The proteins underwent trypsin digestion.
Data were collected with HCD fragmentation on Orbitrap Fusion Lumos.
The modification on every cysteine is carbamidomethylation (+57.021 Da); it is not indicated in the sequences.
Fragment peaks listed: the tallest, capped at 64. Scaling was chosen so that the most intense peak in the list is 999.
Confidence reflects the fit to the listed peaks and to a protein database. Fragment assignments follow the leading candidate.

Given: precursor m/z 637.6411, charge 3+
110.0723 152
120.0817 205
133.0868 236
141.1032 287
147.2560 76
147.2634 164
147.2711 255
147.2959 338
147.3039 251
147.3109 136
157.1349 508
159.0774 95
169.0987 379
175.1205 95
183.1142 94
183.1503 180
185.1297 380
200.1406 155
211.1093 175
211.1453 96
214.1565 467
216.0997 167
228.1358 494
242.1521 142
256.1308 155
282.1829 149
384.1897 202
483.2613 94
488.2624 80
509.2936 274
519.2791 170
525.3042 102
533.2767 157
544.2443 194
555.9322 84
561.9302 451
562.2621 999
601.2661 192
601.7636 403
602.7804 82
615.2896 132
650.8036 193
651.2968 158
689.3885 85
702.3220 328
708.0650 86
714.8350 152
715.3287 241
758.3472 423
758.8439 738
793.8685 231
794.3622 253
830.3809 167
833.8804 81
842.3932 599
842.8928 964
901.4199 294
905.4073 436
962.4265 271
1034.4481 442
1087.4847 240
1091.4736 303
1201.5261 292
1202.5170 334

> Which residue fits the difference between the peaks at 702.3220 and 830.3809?
Gap of 128.0589 observed, consistent with residue mass 128.0586 for glutamine (Q).

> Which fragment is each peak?
y1 +R (175.12), y5 (615.29), y6 +S (702.32), y7 +Q (830.38), y8 +A (901.42), y10 +GE (1087.48), y10^2+ (544.24), y11 +N (1201.53), y11^2+ (601.27), y12^2+ +V (650.80), y14^2+ +GA (714.84), y15^2+ +S (758.35), y16^2+ +A (793.87), y17^2+ +P (842.39), y17^3+ (561.93), b2 +IN (228.14), b5 +PAS (483.26), y17-NH3^2+ (833.88), b2-NH3 (211.11), a2 (200.14), internal-ASG (216.10), internal-PAS (256.13), internal-PASGA (384.19), imm. H (110.07), y15^2+ 13C (758.84), y17^2+ 13C (842.89)

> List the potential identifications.
1. INPASGAVNGEAQSSHESR - confident